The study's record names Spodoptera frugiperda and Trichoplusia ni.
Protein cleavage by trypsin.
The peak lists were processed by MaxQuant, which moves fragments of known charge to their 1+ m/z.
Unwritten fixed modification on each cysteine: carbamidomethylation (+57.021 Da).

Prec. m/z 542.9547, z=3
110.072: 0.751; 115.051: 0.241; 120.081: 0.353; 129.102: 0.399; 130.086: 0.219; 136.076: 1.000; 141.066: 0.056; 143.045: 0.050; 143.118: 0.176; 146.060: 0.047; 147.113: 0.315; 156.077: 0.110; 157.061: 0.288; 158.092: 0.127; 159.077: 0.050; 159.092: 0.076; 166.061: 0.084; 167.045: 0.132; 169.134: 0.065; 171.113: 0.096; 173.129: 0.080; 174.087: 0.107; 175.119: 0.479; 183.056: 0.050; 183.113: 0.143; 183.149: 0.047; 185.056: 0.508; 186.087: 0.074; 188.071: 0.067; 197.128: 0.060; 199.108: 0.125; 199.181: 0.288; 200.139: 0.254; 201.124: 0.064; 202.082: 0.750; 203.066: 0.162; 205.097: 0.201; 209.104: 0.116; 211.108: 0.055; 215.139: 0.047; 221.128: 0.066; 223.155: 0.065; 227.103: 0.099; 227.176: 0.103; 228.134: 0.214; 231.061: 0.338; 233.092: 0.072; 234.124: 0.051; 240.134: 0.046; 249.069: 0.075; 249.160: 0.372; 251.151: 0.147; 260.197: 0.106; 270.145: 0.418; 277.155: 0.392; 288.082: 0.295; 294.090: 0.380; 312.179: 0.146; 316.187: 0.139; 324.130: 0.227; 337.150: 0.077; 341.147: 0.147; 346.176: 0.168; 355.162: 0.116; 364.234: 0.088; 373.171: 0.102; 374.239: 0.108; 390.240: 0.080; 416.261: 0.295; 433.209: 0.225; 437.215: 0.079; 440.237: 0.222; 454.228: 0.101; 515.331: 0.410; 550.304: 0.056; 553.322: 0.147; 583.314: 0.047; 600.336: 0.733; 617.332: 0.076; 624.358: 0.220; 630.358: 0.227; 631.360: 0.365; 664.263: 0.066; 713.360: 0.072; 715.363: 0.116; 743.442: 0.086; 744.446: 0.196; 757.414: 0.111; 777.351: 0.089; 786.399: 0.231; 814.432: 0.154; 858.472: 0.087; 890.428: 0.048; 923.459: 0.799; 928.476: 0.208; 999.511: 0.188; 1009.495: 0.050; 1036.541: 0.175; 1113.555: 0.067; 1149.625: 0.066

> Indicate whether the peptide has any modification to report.
None.

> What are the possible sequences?
SNLYLIHADPENLK [almost certain]

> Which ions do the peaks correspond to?
147.113	y1+
260.197	y2+
374.239	y3+
600.336	y5+
715.363	y6+
786.399	y7+
923.459	y8+
1036.541	y9+
1149.625	y10+
202.082	b2+
129.102	y1-H2O+
130.086	y1-NH3+
583.314	y5-NH3+
185.056	b2-NH3+
174.087	a2+
324.130	int. HAD
341.147	int. PEN
364.234	int. LIH
390.240	int. LYL
437.215	int. IHAD
454.228	int. PENL
110.072	imm(H)
136.076	imm(Y)